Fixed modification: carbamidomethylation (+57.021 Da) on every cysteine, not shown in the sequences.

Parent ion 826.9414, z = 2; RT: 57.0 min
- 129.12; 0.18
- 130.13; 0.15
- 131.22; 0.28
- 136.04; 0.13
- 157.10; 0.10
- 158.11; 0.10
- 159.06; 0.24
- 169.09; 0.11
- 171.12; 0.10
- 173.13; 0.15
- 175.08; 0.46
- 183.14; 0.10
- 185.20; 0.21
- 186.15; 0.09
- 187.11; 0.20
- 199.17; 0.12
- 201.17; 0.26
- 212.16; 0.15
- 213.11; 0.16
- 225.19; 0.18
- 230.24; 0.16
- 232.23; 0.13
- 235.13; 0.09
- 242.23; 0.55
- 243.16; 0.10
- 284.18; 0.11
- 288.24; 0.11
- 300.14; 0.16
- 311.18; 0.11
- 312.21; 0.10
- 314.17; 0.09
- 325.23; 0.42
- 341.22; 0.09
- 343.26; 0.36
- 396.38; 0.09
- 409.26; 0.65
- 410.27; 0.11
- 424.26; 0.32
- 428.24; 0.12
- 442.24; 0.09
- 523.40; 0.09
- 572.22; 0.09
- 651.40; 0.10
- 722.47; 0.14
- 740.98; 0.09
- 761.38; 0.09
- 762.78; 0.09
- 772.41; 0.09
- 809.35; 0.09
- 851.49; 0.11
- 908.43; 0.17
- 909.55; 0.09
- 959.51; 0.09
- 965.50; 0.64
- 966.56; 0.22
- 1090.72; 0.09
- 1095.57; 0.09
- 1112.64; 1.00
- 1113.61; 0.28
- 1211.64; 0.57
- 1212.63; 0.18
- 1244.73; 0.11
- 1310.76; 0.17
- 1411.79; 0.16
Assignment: LQTVVFGGEALEPHR
Match confidence: very strong, 99%
Could also be: n/a
Elemental formula: C74H117N21O22
Theoretical neutral mass: 1651.8682 Da
Error: +0.0 ppm
Residues the ladder does not order: L1-Q2, L11-E12
Identified fragments: 175.08 y1; 312.21 y2; 409.26 y3; 651.40 y5; 722.47 y6; 851.49 y7; 908.43 y8; 965.50 y9; 1112.64 y10; 1211.64 y11; 1310.76 y12; 1411.79 y13; 242.23 b2; 343.26 b3; 442.24 b4; 1244.73 b12; 157.10 y1-H2O; 158.11 y1-NH3; 1095.57 y10-NH3; 225.19 b2-NH3; 325.23 b3-H2O; 424.26 b4-H2O; 523.40 b5-H2O; 410.27 y3 isotope; 909.55 y8 isotope; 966.56 y9 isotope; 1113.61 y10 isotope; 1212.63 y11 isotope

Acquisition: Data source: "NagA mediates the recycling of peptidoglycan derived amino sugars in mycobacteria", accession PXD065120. organism=Mycolicibacterium smegmatis. Recorded for this sample: material: whole cells; medium: Middlebrook 7H9; time: mid-exponential phase (OD600 0.8); genotype: nagA deletion mutant. Proteins were cut into peptides with trypsin. Note that the instrument was Orbitrap Fusion. Fragment tolerance: 0.5 m/z.